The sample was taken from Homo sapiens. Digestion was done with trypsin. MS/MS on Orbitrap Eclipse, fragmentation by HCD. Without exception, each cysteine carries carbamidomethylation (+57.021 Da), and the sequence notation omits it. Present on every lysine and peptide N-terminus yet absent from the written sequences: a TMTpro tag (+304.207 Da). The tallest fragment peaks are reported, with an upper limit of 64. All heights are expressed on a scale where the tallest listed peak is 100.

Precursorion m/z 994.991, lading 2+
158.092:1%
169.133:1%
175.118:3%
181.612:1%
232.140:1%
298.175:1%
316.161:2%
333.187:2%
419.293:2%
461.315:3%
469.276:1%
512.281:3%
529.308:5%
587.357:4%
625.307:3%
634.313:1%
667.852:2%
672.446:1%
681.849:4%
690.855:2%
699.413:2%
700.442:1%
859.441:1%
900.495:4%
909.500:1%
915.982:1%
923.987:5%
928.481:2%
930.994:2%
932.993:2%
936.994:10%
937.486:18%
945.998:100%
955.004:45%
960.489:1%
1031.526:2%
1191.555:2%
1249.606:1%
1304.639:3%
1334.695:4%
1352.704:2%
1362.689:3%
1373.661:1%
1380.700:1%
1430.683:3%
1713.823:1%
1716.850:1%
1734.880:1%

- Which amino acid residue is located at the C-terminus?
  Residue: arginine (R).

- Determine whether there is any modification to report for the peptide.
  Yes, record phosphorylation on S3.

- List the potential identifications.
    RGS(ph)LCATCGLPVTGR (99%)

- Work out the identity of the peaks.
  158.092 → y1-NH3
175.118 → y1
232.140 → y2
298.175 → internal-PVT
316.161 → y3-NH3
333.187 → y3
461.315 → b1
512.281 → y5-NH3
529.308 → y5
587.357 → b3-H3PO4
625.307 → b9-H3PO4^2
681.849 → b10-H3PO4^2
699.413 → y7
700.442 → b4-H3PO4
859.441 → y8
945.998 → precursor-H3PO4^2
960.489 → y9
1031.526 → y10
1191.555 → y11
1249.606 → b9-H3PO4
1304.639 → y12
1362.689 → b10-H3PO4
1373.661 → y13-H3PO4
1430.683 → y14-H3PO4

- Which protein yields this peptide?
  Transforming growth factor beta-1-induced transcript 1 protein (TGFB1I1, O43294), residues 401 to 415.

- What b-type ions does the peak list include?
  b1.